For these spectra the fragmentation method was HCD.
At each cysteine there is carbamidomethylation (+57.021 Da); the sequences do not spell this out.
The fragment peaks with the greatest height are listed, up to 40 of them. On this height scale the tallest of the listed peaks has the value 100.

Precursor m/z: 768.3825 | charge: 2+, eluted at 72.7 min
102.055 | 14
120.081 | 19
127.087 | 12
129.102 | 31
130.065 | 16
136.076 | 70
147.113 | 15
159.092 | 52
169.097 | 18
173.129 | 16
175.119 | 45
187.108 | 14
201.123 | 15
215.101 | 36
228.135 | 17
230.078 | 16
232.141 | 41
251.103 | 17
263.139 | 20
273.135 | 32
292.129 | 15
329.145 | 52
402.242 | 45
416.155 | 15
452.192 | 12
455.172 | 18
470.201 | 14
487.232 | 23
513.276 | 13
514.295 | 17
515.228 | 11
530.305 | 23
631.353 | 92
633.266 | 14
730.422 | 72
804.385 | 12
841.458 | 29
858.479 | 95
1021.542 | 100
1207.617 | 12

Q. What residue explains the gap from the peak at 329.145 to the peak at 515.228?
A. A gap of 186.083 fits tryptophan (W), residue mass 186.079.

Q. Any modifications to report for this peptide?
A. Nope.

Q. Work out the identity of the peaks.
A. 1021.542 [y9], 858.479 [y8], 631.353 [y6], 730.422 [y7], 136.076 [imm Y], 329.145 [b3], 159.092 [imm W], 402.242 [y4], 175.119 [y1], 232.141 [y2], 215.101 [b2], 841.458 [y8-NH3], 487.232 [a4], 530.305 [y5], 228.135 [internal QV], 173.129 [internal VT-CO], 230.078 [internal DN], 201.123 [internal VT], 416.155 [internal DNW], 292.129 [internal YQ], 187.108 [a2], 513.276 [y5-NH3], 1207.617 [y10], 515.228 [b4]

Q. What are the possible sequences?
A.
#1 VDNWYQVTQGIGR | 0.99

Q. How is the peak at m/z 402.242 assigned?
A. m/z 402.242, ion y4, the last 4 residues (GIGR), charge 1+.

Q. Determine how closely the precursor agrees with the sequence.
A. From the calculated m/z, 768.3837, an error of -1.6 ppm follows.